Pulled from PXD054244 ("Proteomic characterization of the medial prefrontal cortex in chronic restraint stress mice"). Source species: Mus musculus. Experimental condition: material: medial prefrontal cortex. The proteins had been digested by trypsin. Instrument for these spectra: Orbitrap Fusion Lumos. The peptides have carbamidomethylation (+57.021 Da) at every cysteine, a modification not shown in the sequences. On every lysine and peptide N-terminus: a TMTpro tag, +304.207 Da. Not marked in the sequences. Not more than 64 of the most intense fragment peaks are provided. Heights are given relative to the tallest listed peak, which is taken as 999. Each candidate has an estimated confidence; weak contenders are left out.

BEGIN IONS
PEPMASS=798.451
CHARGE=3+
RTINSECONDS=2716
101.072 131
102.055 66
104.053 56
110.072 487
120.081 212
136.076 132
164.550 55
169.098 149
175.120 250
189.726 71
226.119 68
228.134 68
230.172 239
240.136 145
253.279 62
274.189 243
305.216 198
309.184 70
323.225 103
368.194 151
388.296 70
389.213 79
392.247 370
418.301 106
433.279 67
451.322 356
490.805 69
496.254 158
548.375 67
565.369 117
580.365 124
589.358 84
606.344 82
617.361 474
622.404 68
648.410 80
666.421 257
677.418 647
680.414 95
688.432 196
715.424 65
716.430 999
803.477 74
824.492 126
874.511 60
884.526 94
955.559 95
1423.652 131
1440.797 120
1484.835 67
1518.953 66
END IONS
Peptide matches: {"SPQVPAAQQMLNFPEK": "fairly confident"}
Mods: only the fixed ones | Bonds covered: 9 of 15 | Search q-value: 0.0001 | Neutral mass: 2392.331 Da | Order not fixed by the main ion series: P2-Q3, P5-A6, Q8-N12
Fragment matches: 716.430 [b4+], 677.418 [y3+], 617.361 [b3+], 392.247 [b1+], 451.322 [y1+], 120.081 [imm F], 305.216 [intact tag], 688.432 [a4+], 496.254 [internal PAAQQ], 368.194 [internal PAAQ], 169.098 [internal PA], 240.136 [internal PAA], 101.072 [imm Q], 824.492 [y4+], 580.365 [y2+], 955.559 [b7+], 884.526 [b6+], 226.119 [internal PQ], 228.134 [internal QV], 102.055 [imm E], 104.053 [imm M]